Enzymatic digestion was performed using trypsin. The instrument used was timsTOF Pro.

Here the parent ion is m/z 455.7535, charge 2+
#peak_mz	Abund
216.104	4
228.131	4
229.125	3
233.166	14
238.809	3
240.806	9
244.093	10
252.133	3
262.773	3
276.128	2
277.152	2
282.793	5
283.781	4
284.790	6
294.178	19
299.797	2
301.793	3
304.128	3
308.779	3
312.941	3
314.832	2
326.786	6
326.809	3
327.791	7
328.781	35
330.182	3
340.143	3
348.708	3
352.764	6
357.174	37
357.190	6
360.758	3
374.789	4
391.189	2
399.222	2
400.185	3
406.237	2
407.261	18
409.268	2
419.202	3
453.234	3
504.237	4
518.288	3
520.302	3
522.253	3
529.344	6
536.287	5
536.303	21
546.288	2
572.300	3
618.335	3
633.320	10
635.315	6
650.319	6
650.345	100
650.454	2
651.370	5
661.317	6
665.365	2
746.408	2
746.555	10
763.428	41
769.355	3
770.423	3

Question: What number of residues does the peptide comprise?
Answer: It has 7 residues.

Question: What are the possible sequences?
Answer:
* FINEIFK - 99%

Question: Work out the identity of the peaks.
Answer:
294.18  y(2)
407.26  y(3)
536.30  y(4)
650.35  y(5)
763.43  y(6)
504.24  b(4)
277.15  y(2)-NH3
518.29  y(4)-H2O
633.32  y(5)-NH3
357.19  b(3)-H2O
228.13  internal IN
244.09  internal NE
357.17  internal INE

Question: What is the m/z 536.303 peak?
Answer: The ion y(4) accounts for m/z 536.303: the last 4 residues (EIFK), charge 1+.

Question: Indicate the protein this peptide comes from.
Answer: E3 ubiquitin-protein ligase UHRF (UHRF2, F1MFX7), residues 302 to 308.

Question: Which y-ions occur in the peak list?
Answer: y2, y3, y4, y5 and y6.

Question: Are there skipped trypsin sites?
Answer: There are none.